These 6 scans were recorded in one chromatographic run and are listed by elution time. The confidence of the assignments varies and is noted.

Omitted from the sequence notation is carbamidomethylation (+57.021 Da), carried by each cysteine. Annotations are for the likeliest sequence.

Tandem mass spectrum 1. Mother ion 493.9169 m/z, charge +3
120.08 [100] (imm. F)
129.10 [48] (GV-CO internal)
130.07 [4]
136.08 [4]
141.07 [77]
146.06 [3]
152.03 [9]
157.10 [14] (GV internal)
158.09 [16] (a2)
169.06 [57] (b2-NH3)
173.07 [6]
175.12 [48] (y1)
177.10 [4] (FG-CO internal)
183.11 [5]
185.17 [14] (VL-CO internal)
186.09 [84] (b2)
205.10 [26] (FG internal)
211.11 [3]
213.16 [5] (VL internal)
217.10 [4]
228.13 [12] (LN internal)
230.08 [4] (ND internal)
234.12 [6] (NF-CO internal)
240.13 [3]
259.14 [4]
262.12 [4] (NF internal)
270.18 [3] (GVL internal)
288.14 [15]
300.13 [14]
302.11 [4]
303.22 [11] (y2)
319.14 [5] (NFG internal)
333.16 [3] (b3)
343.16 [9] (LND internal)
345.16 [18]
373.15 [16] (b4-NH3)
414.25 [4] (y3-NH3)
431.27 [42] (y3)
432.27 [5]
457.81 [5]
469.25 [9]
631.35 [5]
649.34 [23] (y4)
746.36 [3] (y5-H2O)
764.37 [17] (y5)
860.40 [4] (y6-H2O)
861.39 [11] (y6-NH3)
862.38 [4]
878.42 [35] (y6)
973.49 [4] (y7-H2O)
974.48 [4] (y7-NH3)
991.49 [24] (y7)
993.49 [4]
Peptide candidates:
1. ANFGVLNDW(+31.99)QKR (probable, 90%)

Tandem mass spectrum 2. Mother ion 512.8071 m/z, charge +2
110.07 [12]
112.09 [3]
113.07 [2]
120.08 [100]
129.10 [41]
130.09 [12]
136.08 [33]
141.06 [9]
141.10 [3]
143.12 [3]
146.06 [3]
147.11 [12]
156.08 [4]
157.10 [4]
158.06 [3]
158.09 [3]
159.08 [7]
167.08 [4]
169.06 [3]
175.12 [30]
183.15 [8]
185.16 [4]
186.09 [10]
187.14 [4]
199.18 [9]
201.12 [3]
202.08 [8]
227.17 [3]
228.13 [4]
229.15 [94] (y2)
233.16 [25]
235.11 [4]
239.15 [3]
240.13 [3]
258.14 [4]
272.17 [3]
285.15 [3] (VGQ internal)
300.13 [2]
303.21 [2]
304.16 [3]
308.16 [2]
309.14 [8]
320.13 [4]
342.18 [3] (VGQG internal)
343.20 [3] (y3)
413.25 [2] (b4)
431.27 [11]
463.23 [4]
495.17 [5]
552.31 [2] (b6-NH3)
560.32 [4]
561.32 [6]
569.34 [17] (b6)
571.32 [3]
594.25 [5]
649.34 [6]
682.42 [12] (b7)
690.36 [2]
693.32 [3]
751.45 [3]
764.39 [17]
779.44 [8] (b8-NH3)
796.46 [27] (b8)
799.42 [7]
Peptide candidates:
1. KVGQGVINPL (uncertain, 40%)

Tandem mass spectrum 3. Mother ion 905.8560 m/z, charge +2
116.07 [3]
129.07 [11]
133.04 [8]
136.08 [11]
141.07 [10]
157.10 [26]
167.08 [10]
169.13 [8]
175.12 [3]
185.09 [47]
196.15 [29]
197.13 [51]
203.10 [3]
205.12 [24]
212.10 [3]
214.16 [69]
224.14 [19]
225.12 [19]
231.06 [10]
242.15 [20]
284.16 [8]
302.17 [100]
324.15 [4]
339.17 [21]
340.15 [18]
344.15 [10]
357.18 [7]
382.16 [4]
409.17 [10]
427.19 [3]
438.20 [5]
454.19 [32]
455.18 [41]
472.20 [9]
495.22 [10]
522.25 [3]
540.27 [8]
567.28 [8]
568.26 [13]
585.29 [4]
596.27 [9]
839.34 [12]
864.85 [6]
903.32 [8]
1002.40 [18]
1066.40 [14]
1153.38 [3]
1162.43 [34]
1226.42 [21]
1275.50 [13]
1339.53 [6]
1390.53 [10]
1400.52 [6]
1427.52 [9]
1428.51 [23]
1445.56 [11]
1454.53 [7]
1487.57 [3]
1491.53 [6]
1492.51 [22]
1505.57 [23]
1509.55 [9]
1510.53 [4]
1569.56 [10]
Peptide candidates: unknown

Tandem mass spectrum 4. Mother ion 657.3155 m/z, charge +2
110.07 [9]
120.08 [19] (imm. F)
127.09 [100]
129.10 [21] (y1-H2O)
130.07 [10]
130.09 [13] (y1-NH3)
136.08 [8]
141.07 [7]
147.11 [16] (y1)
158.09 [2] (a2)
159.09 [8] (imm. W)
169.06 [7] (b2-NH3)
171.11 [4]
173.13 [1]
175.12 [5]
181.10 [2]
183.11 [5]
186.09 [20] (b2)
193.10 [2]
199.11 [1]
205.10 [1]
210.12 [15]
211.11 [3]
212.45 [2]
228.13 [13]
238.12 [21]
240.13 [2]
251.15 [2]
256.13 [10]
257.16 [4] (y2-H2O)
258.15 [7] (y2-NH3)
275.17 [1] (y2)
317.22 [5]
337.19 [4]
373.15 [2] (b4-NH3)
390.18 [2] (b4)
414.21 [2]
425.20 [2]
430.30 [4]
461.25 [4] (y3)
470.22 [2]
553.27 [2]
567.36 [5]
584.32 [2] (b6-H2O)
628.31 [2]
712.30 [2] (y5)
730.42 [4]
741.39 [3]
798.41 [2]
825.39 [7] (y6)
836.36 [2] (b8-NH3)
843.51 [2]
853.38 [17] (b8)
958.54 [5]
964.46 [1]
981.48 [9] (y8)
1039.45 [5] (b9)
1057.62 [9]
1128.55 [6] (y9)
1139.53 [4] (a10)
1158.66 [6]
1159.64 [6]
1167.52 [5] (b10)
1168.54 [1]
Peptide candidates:
1. ANFGVLNDWQK plus a sodium ion in place of a proton (+21.982 Da), site not determined (probable, 90%)

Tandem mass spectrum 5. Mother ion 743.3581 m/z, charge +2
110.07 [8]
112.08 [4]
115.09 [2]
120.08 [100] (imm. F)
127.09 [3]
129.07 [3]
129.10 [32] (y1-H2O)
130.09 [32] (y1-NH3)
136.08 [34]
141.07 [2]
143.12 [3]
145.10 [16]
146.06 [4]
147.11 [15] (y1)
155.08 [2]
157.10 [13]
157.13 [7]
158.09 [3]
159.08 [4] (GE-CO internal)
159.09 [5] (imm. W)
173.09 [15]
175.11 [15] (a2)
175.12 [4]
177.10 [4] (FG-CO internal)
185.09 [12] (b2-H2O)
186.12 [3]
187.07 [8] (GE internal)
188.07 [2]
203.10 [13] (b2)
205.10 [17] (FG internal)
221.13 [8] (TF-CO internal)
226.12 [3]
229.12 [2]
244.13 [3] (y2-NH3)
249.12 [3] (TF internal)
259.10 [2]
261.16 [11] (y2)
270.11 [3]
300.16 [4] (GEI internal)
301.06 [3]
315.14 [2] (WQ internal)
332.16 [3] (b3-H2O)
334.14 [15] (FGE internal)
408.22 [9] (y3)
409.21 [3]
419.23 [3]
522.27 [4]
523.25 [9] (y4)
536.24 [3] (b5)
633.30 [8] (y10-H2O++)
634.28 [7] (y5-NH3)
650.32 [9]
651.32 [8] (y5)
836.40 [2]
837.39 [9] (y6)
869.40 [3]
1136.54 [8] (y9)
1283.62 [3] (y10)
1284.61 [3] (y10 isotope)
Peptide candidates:
1. TTFGEIWQN(+0.98)FNK (probable, 85%)
2. TTFGEIWQ(+0.98)NFNK (outside chance, 10%)

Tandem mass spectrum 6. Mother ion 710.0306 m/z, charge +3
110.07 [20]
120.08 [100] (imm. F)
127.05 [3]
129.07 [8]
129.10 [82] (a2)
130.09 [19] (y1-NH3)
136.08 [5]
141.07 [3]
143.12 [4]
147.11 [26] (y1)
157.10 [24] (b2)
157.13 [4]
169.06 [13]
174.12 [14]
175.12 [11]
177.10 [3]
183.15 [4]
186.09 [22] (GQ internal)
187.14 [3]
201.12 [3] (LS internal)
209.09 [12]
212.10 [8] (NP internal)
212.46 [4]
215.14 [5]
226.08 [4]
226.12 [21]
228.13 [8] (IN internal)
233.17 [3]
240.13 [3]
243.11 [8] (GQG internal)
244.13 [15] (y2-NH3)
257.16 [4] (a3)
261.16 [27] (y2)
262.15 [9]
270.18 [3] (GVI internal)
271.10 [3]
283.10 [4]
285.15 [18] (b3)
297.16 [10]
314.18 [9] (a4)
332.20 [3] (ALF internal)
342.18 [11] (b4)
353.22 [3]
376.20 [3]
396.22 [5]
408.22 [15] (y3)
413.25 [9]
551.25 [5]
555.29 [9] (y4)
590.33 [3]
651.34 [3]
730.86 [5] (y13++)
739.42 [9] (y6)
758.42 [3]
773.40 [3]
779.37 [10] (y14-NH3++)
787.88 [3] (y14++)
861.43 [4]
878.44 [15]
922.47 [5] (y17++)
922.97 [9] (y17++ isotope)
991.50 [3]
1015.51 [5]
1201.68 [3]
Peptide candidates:
1. VGQGVINPLSSEAVALFFNK with a calcium ion in place of two protons (+37.947 Da) (unlocalised) (probable, 90%)

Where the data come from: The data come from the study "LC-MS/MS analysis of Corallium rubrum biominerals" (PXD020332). The origin of the sample is Corallium rubrum. The study characterises the proteins of the organic matrix of the two calcite biominerals of the Mediterranean red coral, the axial skeleton and the sclerites, to understand octocoral biomineralization and its evolution. Pooled axial skeleton and sclerite material was decalcified and split into acid-soluble and acid-insoluble organic matrix fractions, each analysed once by LC-MS/MS. Experimental condition: material: axial skeleton; extract: soluble organic matrix (acetic acid soluble); setting: aquarium-cultured colonies, 18 °C seawater. Digestion: trypsin. Run on Q Exactive HF.